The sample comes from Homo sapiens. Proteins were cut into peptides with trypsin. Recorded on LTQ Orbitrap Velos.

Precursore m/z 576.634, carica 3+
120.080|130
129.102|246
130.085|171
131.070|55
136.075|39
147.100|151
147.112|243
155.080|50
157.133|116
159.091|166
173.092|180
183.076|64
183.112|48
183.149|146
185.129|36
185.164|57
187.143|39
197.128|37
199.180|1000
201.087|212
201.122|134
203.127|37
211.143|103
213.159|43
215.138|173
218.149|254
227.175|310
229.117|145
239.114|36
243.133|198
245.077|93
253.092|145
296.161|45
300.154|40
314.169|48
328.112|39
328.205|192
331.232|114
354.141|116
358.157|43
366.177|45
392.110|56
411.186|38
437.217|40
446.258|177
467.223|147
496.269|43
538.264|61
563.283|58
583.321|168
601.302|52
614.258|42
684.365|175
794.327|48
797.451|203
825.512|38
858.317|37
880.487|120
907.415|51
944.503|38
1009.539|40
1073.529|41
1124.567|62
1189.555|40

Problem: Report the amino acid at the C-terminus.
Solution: That is lysine (K).

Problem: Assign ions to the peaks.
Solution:
m/z 147.11: y1 +K
m/z 218.15: y2 +A
m/z 331.23: y3 +I
m/z 446.26: y4 +D
m/z 583.32: y5 +H
m/z 684.37: y6 +T
m/z 797.45: y7 +L
m/z 1073.53: y9 +EM(ox)
m/z 227.18: b2 +LL
m/z 129.10: y1-18
m/z 130.09: y1-17
m/z 201.12: y2-17
m/z 880.49: y8-64
m/z 199.18: a2
m/z 157.13: internal AL-28
m/z 173.09: internal EA-28
m/z 183.08: internal EA-18
m/z 185.13: internal AL
m/z 187.14: internal LT-28
m/z 197.13: internal LT-18
m/z 201.09: internal EA
m/z 215.14: internal LT
m/z 229.12: internal LD
m/z 239.11: internal TH
m/z 243.13: internal LE
m/z 245.08: internal DE
m/z 253.09: internal HD
m/z 296.16: internal LEA-18
m/z 300.15: internal ALD
m/z 314.17: internal LEA
m/z 354.14: internal THD
m/z 366.18: internal HDI
m/z 392.11: internal DEM(ox)
m/z 437.22: internal HDIA
m/z 467.22: internal LTHD

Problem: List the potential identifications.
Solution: LLEALDEM(ox)LTHDIAK
Assignment confidence: 99%

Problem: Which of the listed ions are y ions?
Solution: y1, y2, y3, y4, y5, y6, y7 and y9.